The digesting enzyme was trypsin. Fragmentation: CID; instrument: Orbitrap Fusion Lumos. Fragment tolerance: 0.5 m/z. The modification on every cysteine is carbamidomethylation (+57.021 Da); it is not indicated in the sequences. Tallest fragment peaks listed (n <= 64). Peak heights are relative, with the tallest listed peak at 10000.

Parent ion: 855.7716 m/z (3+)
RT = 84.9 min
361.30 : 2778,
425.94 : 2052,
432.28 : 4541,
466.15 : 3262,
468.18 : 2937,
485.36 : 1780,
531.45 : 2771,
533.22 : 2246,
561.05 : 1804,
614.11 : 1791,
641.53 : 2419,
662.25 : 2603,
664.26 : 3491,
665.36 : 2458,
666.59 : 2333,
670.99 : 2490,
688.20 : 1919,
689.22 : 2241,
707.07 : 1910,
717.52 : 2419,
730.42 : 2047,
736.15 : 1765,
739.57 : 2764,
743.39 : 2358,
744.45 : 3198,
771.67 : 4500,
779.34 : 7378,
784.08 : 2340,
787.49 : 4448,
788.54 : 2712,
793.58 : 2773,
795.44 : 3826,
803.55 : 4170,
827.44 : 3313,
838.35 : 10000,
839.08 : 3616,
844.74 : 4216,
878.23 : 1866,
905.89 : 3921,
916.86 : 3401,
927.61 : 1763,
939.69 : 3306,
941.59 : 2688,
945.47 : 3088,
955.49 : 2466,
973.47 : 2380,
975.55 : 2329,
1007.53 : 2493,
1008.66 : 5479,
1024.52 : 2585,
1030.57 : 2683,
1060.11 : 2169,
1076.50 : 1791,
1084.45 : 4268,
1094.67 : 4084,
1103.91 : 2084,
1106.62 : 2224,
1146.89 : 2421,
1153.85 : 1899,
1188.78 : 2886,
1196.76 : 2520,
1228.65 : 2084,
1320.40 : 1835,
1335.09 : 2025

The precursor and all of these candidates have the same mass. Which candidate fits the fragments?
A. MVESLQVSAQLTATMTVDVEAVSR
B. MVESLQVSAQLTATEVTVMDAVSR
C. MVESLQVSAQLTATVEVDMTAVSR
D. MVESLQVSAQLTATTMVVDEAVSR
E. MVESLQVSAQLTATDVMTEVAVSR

C = MVESLQVSAQLTATVEVDMTAVSR. Matched b and y ions by option: 11 for A, 10 for B, 14 for C, 10 for D and 10 for E.

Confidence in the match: secure, 99%
Fragment ions:
779.34	y(7)
432.28	y(4)
787.49	b(7)
844.74	b(16)++
664.26	y(6)
939.69	y(18)++
945.47	b(9)
361.30	y(3)
788.54	b(7) 13C
1007.53	y(9)
670.99	b(13)-H2O++
533.22	y(5)
1106.62	y(10)
1060.11	y(20)++
1103.91	y(21)++
730.42	b(14)++
688.20	b(6)
878.23	y(8)